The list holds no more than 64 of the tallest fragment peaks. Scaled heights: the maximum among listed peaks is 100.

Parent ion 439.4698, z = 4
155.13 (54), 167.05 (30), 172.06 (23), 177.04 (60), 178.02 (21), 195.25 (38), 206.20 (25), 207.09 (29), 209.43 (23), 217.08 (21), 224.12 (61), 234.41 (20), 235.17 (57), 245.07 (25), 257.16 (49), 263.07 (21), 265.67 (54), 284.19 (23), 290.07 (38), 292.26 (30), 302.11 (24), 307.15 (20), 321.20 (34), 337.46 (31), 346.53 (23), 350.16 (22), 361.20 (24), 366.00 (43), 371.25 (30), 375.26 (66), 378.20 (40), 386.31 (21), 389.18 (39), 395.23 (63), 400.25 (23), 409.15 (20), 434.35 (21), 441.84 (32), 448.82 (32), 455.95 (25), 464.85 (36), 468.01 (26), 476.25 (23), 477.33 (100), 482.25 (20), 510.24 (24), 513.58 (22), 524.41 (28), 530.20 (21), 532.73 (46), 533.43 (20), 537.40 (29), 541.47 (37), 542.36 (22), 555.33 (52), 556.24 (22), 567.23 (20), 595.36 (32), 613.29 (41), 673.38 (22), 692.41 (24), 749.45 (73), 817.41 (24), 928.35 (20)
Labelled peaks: y1 at 155.13, y3 2+ at 195.25, b2-H2O at 206.20, b2-NH3 at 207.09, b2 at 224.12, y2 at 292.26, y3-H2O at 371.25, y6 2+ at 375.26, b4-NH3 at 378.20, y3 at 389.18, b4 at 395.23, y7 2+ at 448.82, y8 2+ at 477.33, y4 at 555.33, y4 13C at 556.24, b6 at 673.38, y5 at 692.41, y6 at 749.45
Best candidate: SK[Label:13C(6)15N(2)]GNYDEGFGHR[Label:13C(6)15N(4)]PHK[Label:13C(6)15N(2)]
Assignment confidence: firm
Next best: none found
Chemical formula: C57[13C]18H109N17[15N]8O23
Theoretical neutral mass: 1753.8495 Da
Organism: Homo sapiens
Neutral mass: 1753.850 Da

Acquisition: Taxon: Homo sapiens. The data come from Orbitrap Fusion. Fragment masses are of low resolution, good to about 0.5 m/z.